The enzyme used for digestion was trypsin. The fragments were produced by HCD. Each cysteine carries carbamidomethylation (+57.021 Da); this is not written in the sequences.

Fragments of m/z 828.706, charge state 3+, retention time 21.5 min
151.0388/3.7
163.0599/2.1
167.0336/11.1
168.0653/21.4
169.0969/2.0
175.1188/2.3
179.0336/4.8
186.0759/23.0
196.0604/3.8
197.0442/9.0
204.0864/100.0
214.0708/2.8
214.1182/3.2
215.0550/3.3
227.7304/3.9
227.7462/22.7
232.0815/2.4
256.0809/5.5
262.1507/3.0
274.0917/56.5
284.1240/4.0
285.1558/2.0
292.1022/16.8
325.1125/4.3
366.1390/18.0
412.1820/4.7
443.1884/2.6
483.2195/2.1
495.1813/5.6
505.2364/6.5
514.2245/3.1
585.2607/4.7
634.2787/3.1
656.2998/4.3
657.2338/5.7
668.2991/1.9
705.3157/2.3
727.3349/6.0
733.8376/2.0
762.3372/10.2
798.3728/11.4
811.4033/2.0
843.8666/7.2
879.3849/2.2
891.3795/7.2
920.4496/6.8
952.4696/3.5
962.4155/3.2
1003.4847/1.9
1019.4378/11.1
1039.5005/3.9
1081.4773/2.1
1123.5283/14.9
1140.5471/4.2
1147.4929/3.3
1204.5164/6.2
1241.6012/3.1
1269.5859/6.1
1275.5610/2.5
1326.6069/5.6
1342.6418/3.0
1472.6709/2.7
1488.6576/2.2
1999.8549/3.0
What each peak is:
| m/z | ion |
|---|---|
| 175.1188 | y1+ |
| 262.1507 | y2+ |
| 505.2364 | y5+ |
| 634.2787 | y6+ |
| 705.3157 | y7+ |
| 762.3372 | y8+ |
| 891.3795 | y9+ |
| 962.4155 | y10+ |
| 1019.4378 | y11+ |
| 1147.4929 | y13+ |
| 1204.5164 | y14+ |
| 1275.5610 | y15+ |
| 843.8666 | y19++ |
| 879.3849 | y20++ |
| 214.1182 | b3+ |
| 285.1558 | b4+ |
| 514.2245 | b7+ |
| 585.2607 | b8+ |
| 656.2998 | b9+ |
| 727.3349 | b10+ |
| 798.3728 | b11+ |
| 284.1240 | internal PGE |
| 412.1820 | internal PGEQ |
| 483.2195 | internal PGEQA |
Matches:
  AAAAGGDAAAAPGEQAGGAGAEGAEGGESR - secure
PTMs: none; Calculated monoisotopic mass: 2483.0909 Da; Bonds covered: 19 of 29; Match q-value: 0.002; Cleavage: one end was not made by the enzyme; Order taken from the database: G5-D7, P12-Q15, G18-A19, G26-E28